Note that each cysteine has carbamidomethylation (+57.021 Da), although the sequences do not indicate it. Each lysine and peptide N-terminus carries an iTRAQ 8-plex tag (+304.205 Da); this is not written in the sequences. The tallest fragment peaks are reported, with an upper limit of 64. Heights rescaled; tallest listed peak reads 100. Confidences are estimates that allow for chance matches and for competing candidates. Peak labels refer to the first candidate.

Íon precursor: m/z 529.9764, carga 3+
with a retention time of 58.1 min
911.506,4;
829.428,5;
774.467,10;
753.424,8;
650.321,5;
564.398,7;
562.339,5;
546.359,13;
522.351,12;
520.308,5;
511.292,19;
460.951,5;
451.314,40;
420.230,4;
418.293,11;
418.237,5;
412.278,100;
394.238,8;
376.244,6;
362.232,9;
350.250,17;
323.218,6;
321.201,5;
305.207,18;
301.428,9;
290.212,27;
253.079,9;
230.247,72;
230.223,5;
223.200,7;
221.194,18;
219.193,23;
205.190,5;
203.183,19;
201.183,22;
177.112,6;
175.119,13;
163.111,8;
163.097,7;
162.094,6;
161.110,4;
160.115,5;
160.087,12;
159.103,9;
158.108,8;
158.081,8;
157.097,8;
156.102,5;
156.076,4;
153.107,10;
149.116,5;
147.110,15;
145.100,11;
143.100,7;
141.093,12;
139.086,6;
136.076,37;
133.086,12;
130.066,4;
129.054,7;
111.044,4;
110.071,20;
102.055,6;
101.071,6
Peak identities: 451.31 (y1) | 522.35 (y2) | 418.29 (b1) | 774.47 (b4) | 101.07 (imm. Q) | 102.06 (imm. E) | 136.08 (imm. Y)
Top hit: LQVEYEAK
Conf.: 98%
Mods: only the fixed ones
Calculated monoisotopic mass: 1586.9129 Da
Error: -3.5 ppm
Share of listed intensity explained: 15%
Bonds covered: 4 of 7
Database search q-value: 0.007
From protein: Lamin Dm0 (C7M84_010973, A0A3R7Q7T6)
Residues: 118-125
Taxon: Penaeus vannamei
Observed mass: 1586.907 Da

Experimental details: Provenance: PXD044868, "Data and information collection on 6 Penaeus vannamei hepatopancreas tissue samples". The sample derives from Penaeus vannamei. Conditions of this sample: material: hepatopancreas; treatment: white spot syndrome virus infection; time: 12 h post infection. The proteins had been digested by trypsin. The mass spectrometer used for acquisition was Q Exactive HF.